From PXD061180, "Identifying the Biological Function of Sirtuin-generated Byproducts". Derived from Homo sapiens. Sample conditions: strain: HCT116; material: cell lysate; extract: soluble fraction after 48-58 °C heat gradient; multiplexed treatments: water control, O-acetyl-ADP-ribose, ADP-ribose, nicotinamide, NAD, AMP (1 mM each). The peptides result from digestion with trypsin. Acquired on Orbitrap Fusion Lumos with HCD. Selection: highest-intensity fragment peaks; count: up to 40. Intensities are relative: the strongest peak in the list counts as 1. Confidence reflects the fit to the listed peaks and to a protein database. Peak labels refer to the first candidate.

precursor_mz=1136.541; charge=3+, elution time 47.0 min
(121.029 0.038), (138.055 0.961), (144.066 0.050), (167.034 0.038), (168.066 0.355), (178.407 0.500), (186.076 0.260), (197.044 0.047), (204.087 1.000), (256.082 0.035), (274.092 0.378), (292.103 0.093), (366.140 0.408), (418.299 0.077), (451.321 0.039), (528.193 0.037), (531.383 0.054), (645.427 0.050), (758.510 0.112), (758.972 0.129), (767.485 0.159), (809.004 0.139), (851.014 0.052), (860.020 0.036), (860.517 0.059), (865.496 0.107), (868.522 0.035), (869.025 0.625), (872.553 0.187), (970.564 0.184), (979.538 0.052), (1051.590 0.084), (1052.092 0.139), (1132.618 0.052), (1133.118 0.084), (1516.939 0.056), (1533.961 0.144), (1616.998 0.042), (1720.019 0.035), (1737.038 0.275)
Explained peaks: 451.321 (y1), 418.299 (b1), 531.383 (b2), 645.427 (b3), 758.510 (b4), 872.553 (b5), 138.055 (oxonium HexNAc fragment), 144.066 (oxonium HexNAc fragment), 168.066 (oxonium HexNAc-2H2O), 186.076 (oxonium HexNAc-H2O), 204.087 (oxonium HexNAc), 274.092 (oxonium NeuAc-H2O), 292.103 (oxonium NeuAc), 366.140 (oxonium HexHexNAc), 528.193 (oxonium Hex2HexNAc), 767.485 (Y0 2+), 869.025 (Y1 2+), 970.564 (Y2 2+), 1051.590 (Y3 2+), 1132.618 (Y4 2+), 1533.961 (Y0), 1737.038 (Y1), 1052.092 (Y3 2+ isotope), 1133.118 (Y4 2+ isotope)
Assignment: [+304.2071]-LLNINPN[+1872.6505]K[+304.2071] picked at isotope +1
Chance of being right: 90%
Next best: -
Formula: C128[13C]14H238N18[15N]4O71; Calculated mass: 3405.6040 Da; Bond coverage: 6 of 7; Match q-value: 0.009; Protein match: Lysosome-associated membrane glycoprotein 1 (LAMP1, P11279); Neutral mass: 3406.601 Da (M+1 peak); Order taken from the database: P6-N7